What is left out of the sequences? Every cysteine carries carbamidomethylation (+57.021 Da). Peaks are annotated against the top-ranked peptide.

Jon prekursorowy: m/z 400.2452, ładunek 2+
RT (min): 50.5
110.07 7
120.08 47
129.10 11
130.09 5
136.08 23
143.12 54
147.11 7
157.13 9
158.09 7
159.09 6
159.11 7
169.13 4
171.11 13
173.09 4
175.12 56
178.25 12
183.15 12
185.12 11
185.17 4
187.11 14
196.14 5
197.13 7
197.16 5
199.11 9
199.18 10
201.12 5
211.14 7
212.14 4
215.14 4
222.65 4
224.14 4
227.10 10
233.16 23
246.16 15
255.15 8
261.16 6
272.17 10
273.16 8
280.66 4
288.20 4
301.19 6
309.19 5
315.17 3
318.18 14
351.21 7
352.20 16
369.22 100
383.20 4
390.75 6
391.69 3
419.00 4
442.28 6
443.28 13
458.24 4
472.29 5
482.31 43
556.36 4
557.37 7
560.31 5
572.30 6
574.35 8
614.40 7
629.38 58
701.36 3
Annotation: y1 +R at 175.12 | y2 +P at 272.17 | y3 +P at 369.22 | y4 +L at 482.31 | y5 +F at 629.38 | b2 +GL at 171.11 | b3 +F at 318.18 | y1-NH3 at 158.09 | y2-NH3 at 255.15 | y3-H2O at 351.21 | y3-NH3 at 352.20 | a2 at 143.12 | internal LP-CO at 183.15 | internal LP at 211.14 | internal LF-CO at 233.16 | internal LF at 261.16 | imm. F at 120.08
Call: GLFLPPR
Chance of being right: 0.95
Competing matches: none
Modified residues: none; Monoisotopic mass: 798.4752 Da; Precursor mass error: +0.8 ppm; Observed mass: 798.476 Da

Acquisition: The sample analysed here came from Moorella thermoacetica ATCC 39073. Sample conditions: strain: ATCC 39073. Protein cleavage by trypsin. Fragmentation was carried out by HCD, with Orbitrap Fusion Lumos as the instrument.